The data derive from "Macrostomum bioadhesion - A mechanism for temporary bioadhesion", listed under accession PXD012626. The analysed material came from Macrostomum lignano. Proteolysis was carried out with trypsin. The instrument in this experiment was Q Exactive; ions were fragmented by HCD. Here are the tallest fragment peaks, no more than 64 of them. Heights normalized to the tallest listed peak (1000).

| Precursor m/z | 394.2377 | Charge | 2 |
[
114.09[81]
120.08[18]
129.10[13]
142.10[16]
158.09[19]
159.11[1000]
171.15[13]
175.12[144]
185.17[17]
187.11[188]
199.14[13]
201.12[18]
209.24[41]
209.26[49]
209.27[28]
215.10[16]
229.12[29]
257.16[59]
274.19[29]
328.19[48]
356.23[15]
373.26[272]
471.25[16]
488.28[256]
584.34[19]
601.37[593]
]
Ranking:
1. SVLVDVR 50%
2. SVLDVVR 40%
3. LSVDVVR 5%
Neutral mass: 786.461 Da
What each peak is (best match): a2 at 159.11 | y5 at 601.37 | y4 at 488.28 | b2 at 187.11 | y1 at 175.12 | y2-NH3 at 257.16 | internal LVD at 328.19 | y2 at 274.19 | y1-NH3 at 158.09 | y5-NH3 at 584.34 | internal VD at 215.10 | y4-NH3 at 471.25